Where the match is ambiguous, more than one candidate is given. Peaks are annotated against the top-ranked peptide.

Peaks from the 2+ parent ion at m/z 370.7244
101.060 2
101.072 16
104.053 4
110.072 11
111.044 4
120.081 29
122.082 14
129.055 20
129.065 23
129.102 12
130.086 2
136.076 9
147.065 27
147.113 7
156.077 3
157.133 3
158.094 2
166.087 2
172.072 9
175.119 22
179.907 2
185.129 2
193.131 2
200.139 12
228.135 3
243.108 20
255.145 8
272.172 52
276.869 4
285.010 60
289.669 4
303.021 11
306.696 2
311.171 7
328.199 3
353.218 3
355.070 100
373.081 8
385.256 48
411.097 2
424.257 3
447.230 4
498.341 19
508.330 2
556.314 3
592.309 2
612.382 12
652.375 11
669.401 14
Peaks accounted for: 175.12 is y1, 272.17 is y2, 385.26 is y3, 498.34 is y4, 612.38 is y5, 306.70 is y5^2, 669.40 is y6, 129.07 is b2, 243.11 is b3, 158.09 is y1-17, 255.15 is y2-17, 652.38 is y6-17, 101.07 is a2
Best candidate: AGNIIPR
Estimated confidence: firm
Mods: none | Chemical formula: C32H57N11O9 | Error: +0.2 ppm | Share of listed intensity explained: 39% | Bond coverage: 6 of 6 | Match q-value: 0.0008 | Protein: Vacuolar protein sorting-associated protein 35 (Vps35, Q9EQH3) | Position in protein: 101-107 | Measured neutral mass: 739.434 Da | Termini: one end was not made by the enzyme | Residues the ladder does not order: none

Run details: The sample originates from Mus musculus. The sample: material: brain. The enzyme used for digestion was trypsin. Instrument | Q Exactive.